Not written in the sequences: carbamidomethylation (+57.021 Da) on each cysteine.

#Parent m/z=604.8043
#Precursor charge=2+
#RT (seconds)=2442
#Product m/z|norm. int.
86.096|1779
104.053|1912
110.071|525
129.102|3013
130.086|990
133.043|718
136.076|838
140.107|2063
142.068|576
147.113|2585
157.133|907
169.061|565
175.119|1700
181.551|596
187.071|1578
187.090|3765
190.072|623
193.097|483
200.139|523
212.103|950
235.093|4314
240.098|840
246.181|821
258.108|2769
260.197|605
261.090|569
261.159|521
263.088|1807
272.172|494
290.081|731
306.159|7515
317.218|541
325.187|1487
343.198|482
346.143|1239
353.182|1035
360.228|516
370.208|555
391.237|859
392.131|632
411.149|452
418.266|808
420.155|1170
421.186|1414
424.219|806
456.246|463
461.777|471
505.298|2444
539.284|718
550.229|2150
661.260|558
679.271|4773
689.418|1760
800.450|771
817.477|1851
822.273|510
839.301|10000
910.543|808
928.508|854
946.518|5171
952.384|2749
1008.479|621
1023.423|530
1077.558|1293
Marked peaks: immonium M (104.053), y1-H2O (129.102), y1-NH3 (130.086), y1 (147.113), a2 (235.093), y2 (246.181), b2 (263.088), y3 (317.218), b3 (392.131), y4 (418.266), y5 (505.298), y9²⁺ (539.284), y6 (689.418), y7-NH3 (800.450), y7 (817.477), y8-H2O (928.508), y8 (946.518), y9 (1077.558)
ID: MMEQK(prop)STAVK - 90%
Chemical formula: C50H89N13O17S2
Theoretical neutral mass: 1207.5941 Da
Precursor mass error: -0.0 ppm
Cleavages seen: 9 of 9
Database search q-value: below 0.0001
Source protein: Dihydrolipoyl dehydrogenase, mitochondrial (DLD, P09622)
Organism: Homo sapiens
Residues whose order the peaks leave open: none

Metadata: Species in the dataset: Escherichia coli and Homo sapiens. Recorded for this sample: strain: A549; material: cells; treatment: no fixation; dose: 1 mM labeling reagent; time: 30 min labeling; medium: Ham's F-12K with 10% FBS. Cleavage enzyme: trypsin. Instrument: Orbitrap Eclipse, HCD.